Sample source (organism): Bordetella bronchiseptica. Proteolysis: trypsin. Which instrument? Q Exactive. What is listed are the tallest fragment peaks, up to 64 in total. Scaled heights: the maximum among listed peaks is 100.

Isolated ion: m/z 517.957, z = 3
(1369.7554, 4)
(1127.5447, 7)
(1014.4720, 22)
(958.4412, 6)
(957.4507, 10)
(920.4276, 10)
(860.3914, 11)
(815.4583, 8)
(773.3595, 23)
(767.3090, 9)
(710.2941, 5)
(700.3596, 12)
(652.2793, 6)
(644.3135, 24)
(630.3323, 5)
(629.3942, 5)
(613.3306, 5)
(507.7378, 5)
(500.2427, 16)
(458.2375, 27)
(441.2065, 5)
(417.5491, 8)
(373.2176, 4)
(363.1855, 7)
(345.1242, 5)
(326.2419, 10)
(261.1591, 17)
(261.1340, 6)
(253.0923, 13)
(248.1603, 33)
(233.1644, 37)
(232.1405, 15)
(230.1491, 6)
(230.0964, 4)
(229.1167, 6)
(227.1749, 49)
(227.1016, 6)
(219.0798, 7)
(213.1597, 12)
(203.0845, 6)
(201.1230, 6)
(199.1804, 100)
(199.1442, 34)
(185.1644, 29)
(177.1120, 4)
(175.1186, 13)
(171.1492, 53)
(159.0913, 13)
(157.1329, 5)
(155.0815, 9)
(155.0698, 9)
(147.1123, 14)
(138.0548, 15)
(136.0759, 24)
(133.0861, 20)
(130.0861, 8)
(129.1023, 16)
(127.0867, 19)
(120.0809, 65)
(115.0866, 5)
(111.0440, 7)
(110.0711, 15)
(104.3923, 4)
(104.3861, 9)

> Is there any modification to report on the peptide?
Yes, the peptide carries carbamidomethylation on C8.

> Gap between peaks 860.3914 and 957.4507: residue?
The gap comes to 97.0593. The residue that fits is proline (P), residue mass 97.0528.

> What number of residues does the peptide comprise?
Its length is 14 residues.

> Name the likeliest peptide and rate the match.
LIVVIGPC[+57.0215]SIHDTK, 0.99

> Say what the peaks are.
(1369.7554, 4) unassigned
(1127.5447, 7) y10+
(1014.4720, 22) y9+
(958.4412, 6) unassigned
(957.4507, 10) y8+
(920.4276, 10) unassigned
(860.3914, 11) y7+
(815.4583, 8) unassigned
(773.3595, 23) unassigned
(767.3090, 9) unassigned
(710.2941, 5) int. PC[+57.0215]SIHD
(700.3596, 12) y6+
(652.2793, 6) unassigned
(644.3135, 24) unassigned
(630.3323, 5) unassigned
(629.3942, 5) unassigned
(613.3306, 5) y5+
(507.7378, 5) y9++
(500.2427, 16) y4+
(458.2375, 27) unassigned
(441.2065, 5) unassigned
(417.5491, 8) unassigned
(373.2176, 4) unassigned
(363.1855, 7) y3+
(345.1242, 5) int. PC[+57.0215]S
(326.2419, 10) b3+
(261.1591, 17) unassigned
(261.1340, 6) unassigned
(253.0923, 13) unassigned
(248.1603, 33) y2+
(233.1644, 37) unassigned
(232.1405, 15) unassigned
(230.1491, 6) y2-H2O+
(230.0964, 4) unassigned
(229.1167, 6) unassigned
(227.1749, 49) b2+
(227.1016, 6) unassigned
(219.0798, 7) unassigned
(213.1597, 12) unassigned
(203.0845, 6) unassigned
(201.1230, 6) unassigned
(199.1804, 100) a2+
(199.1442, 34) unassigned
(185.1644, 29) unassigned
(177.1120, 4) unassigned
(175.1186, 13) unassigned
(171.1492, 53) unassigned
(159.0913, 13) unassigned
(157.1329, 5) unassigned
(155.0815, 9) unassigned
(155.0698, 9) unassigned
(147.1123, 14) y1+
(138.0548, 15) unassigned
(136.0759, 24) unassigned
(133.0861, 20) unassigned
(130.0861, 8) y1-NH3+
(129.1023, 16) y1-H2O+
(127.0867, 19) unassigned
(120.0809, 65) unassigned
(115.0866, 5) unassigned
(111.0440, 7) unassigned
(110.0711, 15) H immonium
(104.3923, 4) unassigned
(104.3861, 9) unassigned
Probably co-isolated: IFEWPEGR (2+), giving y1+ at 175.12, y2+ at 232.14, b2+ at 261.16, y4+ at 458.24, y5+ at 644.31, y6+ at 773.36, y7+ at 920.43